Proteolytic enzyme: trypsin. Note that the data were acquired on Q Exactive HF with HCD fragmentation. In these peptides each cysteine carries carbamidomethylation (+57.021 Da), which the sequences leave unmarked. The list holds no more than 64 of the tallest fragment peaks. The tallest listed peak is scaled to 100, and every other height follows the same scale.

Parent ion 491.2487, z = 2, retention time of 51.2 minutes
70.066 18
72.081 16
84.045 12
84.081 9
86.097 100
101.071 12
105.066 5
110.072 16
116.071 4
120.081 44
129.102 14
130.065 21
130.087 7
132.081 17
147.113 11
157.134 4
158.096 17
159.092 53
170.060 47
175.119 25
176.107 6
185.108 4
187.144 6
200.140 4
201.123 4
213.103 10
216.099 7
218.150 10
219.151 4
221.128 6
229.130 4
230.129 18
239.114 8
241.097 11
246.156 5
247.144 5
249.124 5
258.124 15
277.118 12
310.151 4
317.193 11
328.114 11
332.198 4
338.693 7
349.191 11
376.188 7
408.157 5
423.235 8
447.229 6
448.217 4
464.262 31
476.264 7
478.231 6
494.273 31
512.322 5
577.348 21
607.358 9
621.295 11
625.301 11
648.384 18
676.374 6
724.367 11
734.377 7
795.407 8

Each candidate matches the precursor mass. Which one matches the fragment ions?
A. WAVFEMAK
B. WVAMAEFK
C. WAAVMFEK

WAVFEMAK, candidate A.

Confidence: confident
Labelled peaks:
m/z 72.08: immonium V
m/z 84.05: immonium E-H2O
m/z 84.08: immonium K-NH3
m/z 120.08: immonium F
m/z 129.10: y1-H2O
m/z 130.09: y1-NH3
m/z 147.11: y1
m/z 159.09: immonium W
m/z 200.14: y2-H2O
m/z 201.12: y2-NH3
m/z 218.15: y2
m/z 219.15: y2+i
m/z 230.13: a2
m/z 258.12: b2
m/z 349.19: y3
m/z 376.19: internal-VFE
m/z 408.16: internal-FEM
m/z 478.23: y4
m/z 625.30: y5
m/z 724.37: y6
m/z 795.41: y7